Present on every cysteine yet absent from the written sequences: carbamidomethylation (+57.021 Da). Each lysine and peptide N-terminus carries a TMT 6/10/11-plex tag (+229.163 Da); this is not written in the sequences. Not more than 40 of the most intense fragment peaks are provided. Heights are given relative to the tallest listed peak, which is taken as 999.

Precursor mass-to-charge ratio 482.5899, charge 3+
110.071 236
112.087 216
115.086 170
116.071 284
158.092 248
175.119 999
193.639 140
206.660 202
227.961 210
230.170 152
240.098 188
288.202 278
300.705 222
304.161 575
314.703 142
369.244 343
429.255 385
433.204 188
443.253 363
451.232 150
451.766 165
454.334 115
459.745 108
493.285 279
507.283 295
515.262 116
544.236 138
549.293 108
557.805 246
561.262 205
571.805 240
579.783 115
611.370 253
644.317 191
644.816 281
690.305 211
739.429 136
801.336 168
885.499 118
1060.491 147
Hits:
* RLEQEQEER (99%)
Chemical formula: C56[13C]4H101N18[15N]O22
Monoisotopic mass: 1444.7473 Da
Mass error: +0.4 ppm
Explained intensity: 53%
Bonds covered: 7 of 8
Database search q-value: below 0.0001
Source protein: Eukaryotic translation initiation factor 3 subunit A (eIF3a, Q9VN25)
Position in protein: 614-622
Protein's organism: Drosophila melanogaster
Neutral mass: 1444.748 Da
Annotation:
* 112.087 = imm(R-17)
* 158.092 = y1-17
* 175.119 = y1
* 193.639 = b1^2
* 230.170 = intact tag
* 304.161 = y2
* 314.703 = b3^2
* 433.204 = y3
* 443.253 = b5^2
* 507.283 = b6^2
* 544.236 = y4-17
* 561.262 = y4
* 571.805 = b7^2
* 611.370 = b3-17
* 690.305 = y5
* 739.429 = b4-17
* 801.336 = y6-17
* 885.499 = b5
* 1060.491 = y8

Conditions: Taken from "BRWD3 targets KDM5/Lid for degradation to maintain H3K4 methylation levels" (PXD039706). Source organism: Drosophila melanogaster. Conditions of this sample: material: embryos; time: 18-24 h after egg laying; extract: anti-HA immunoprecipitation; mixed conditions: BRWD3-HA IP and Oregon-R control IP, 3 replicates each. Digestion enzyme: trypsin. Precursors were fragmented using HCD; instrument: Orbitrap Fusion.